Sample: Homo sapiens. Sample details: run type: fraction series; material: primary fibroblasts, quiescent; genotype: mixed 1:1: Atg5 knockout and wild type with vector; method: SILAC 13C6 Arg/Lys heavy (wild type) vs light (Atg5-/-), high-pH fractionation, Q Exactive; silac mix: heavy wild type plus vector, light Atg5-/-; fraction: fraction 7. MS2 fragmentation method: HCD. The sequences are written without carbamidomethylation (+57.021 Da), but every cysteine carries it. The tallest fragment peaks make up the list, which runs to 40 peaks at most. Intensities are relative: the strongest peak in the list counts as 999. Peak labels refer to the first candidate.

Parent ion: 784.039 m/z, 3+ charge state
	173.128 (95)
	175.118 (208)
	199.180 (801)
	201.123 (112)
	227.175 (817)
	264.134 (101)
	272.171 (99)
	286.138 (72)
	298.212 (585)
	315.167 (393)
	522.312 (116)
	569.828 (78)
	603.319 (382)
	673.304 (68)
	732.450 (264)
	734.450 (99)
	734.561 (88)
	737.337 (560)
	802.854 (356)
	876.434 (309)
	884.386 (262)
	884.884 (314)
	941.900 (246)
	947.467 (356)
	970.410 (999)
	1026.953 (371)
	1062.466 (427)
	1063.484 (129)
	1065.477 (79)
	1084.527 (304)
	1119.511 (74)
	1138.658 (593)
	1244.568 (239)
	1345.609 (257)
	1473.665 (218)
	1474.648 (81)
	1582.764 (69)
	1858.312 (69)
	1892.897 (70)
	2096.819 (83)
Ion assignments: 175.118 (y1+), 603.319 (y6+), 876.434 (y8+), 947.467 (y9+), 1084.527 (y10+), 1244.568 (y11+), 1345.609 (y12+), 673.304 (y12++), 1473.665 (y14+), 737.337 (y14++), 802.854 (y15++), 884.386 (y16++), 941.900 (y17++), 970.410 (y18++), 1026.953 (y19++), 1062.466 (y20++), 227.175 (b2+), 298.212 (b3+), 199.180 (a2+), 286.138 (internal LGD), 315.167 (internal TNV), 884.884 (y16++ M+1)
First choice: ILALGDYMGATCHACIGGTNVR, confident, 99%
Modifications: only the fixed ones
Elemental formula: C98H160N30O31S3
Taxon: Homo sapiens